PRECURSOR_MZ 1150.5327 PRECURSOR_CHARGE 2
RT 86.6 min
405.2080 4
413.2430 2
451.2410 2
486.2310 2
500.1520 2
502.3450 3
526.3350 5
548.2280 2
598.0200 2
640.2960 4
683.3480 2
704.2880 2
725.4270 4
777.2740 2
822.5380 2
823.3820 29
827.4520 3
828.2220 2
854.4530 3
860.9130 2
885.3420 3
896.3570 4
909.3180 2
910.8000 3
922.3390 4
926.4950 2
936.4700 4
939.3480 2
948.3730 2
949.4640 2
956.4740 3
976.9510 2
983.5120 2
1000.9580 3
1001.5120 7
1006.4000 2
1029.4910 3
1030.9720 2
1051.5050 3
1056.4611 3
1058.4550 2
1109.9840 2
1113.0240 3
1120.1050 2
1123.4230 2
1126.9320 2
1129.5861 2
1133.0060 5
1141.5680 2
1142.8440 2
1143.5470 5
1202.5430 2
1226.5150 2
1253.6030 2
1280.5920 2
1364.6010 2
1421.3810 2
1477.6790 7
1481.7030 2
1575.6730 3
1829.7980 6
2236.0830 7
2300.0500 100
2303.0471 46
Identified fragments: y7+ = 823.3820 | y8+ = 936.4700 | y9+ = 1051.5050 | y13+ = 1575.6730 | y17++ = 1000.9580 | b4+ = 413.2430 | b7+ = 725.4270 | b8+ = 854.4530 | b9+ = 1001.5120 | b12+ = 1364.6010 | b13+ = 1477.6790 | y18-H2O++ = 1056.4611
First choice: AVEILAQEM[Oxidation]M[Oxidation]TDLPSSFEEK
P(correct): 0.90
Could also be: none found
Theoretical neutral mass: 2299.0600 Da
Cleavages seen: 8 of 19
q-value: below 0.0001
Protein match: Sterol carrier protein 2 (SCP2, P22307)
Protein positions: 251-270
Species: Homo sapiens
Measured neutral mass: 2299.051 Da

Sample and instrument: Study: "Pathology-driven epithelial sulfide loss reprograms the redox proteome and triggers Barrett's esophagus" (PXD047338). Biological source: Homo sapiens. Conditions of this sample: material: esophageal biopsy. The enzyme used for digestion was trypsin. Instrument = timsTOF Pro 2.